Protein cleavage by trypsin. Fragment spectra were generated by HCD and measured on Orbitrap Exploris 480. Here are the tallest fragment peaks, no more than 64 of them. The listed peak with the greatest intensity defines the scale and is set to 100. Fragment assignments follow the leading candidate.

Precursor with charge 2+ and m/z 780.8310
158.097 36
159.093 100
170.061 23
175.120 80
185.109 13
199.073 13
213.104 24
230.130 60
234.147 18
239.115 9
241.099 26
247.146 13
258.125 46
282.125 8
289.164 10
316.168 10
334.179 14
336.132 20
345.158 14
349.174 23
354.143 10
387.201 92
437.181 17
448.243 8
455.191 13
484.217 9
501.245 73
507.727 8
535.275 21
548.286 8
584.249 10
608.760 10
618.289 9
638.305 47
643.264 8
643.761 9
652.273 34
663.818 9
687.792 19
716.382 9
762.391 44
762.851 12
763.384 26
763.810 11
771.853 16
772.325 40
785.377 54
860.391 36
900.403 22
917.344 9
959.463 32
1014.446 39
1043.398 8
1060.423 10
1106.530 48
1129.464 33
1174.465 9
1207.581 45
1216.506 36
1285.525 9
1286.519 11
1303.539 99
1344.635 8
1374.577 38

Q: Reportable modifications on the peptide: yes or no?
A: Nope.

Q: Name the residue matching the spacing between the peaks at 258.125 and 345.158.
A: That is a gap of 87.033, so it matches serine (S) (residue mass 87.032).

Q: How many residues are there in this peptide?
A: 13 residues in total.

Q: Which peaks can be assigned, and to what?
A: y1 (175.120), y3 (387.201), y4 (501.245), y5 (638.305), y6 (785.377), y7 (900.403), y8 (1014.446), y8++ (507.727), y9 (1129.464), y10 (1216.506), y10++ (608.760), y11 (1303.539), y11++ (652.273), y12 (1374.577), y12++ (687.792), b2 (258.125), b3 (345.158), b9 (1060.423), b10 (1174.465), y4-NH3 (484.217), y11-H2O (1285.525), y11-NH3 (1286.519), y11-H2O++ (643.264), y11-NH3++ (643.761), b9-NH3 (1043.398), a2 (230.130), p-NH3++ (772.325), W immonium (159.093)

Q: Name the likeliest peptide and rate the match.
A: WASSDNDFHNPDR
Estimated probability: 99%

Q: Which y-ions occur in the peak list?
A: y1, y3, y4, y5, y6, y7, y8, y9, y10, y11 and y12.